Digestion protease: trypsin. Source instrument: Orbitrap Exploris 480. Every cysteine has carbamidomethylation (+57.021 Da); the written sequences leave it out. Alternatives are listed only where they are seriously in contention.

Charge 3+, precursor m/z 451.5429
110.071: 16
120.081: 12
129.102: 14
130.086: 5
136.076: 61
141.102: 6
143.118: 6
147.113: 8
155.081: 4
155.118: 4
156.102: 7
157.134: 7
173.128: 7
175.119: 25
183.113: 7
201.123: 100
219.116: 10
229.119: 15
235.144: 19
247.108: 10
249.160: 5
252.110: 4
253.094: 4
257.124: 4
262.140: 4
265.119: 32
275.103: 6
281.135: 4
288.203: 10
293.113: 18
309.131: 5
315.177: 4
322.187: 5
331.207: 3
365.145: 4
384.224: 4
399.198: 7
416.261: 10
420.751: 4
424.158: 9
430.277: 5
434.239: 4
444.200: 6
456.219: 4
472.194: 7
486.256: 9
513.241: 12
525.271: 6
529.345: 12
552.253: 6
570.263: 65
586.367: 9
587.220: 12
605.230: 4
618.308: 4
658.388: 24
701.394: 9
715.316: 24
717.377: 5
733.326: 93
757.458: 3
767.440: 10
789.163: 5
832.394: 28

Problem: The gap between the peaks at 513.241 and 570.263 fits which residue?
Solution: Gap 57.022: glycine (G), residue mass 57.021.

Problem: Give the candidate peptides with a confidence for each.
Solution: DIEYVYGGGHDK
Conf.: 99%

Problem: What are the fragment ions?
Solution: 110.071 (imm. H) | 129.102 (y1-H2O+) | 130.086 (y1-NH3+) | 136.076 (imm. Y) | 147.113 (y1+) | 201.123 (a2+) | 229.119 (b2+) | 252.110 (internal GGH) | 253.094 (internal HD) | 257.124 (y5++) | 262.140 (y2+) | 265.119 (internal EY-CO) | 275.103 (internal EY-H2O) | 293.113 (internal EY) | 309.131 (internal GGGH) | 399.198 (y3+) | 456.219 (y4+) | 513.241 (y5+) | 552.253 (y6-H2O+) | 570.263 (y6+) | 715.316 (y7-H2O+) | 733.326 (y7+) | 832.394 (y8+)

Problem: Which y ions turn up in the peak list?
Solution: y1, y2, y3, y4, y5, y6, y7 and y8.